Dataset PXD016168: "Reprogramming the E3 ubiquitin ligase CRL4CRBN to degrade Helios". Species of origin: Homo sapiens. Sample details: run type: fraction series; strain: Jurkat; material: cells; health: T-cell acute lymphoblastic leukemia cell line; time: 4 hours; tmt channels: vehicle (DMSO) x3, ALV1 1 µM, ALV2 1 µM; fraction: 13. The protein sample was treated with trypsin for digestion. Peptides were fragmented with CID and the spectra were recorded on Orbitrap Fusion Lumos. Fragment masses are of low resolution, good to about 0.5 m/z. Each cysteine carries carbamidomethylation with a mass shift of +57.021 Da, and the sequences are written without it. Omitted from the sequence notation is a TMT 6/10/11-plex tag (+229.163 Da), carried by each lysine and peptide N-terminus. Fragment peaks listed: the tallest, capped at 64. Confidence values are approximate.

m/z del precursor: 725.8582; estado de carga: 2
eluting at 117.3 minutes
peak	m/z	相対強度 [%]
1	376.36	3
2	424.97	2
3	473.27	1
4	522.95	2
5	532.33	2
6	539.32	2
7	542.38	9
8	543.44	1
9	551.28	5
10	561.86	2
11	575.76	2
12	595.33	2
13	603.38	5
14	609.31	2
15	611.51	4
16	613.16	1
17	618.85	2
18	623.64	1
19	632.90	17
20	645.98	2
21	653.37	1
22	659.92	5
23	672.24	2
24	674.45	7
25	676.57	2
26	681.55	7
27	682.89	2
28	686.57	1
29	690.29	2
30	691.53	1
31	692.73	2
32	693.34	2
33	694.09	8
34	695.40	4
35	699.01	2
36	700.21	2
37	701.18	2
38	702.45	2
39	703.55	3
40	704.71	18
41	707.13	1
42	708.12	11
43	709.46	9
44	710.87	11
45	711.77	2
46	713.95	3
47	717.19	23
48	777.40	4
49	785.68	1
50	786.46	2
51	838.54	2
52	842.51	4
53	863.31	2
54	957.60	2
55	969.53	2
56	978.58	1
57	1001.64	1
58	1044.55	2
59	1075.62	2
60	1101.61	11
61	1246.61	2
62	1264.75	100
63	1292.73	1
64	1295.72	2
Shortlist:
  LAEMPADSGYPA 0.99
Formula: C61[13C]4H100N13[15N]O21S
Intensity explained: 45%
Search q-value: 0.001
Protein: V-type proton ATPase catalytic subunit A (ATP6V1A, P38606)
Position in protein: 365-376
Organism: Homo sapiens
Precursor neutral mass: 1449.702 Da
Order not fixed by the main ion series: L1-M4, P5-A6, P11-A12
Peaks accounted for: 609.31: y6; 674.45: b4; 717.19: parent-H2O++; 777.40: y8; 842.51: b6; 957.60: b7; 1044.55: b8; 1101.61: b9; 1264.75: b10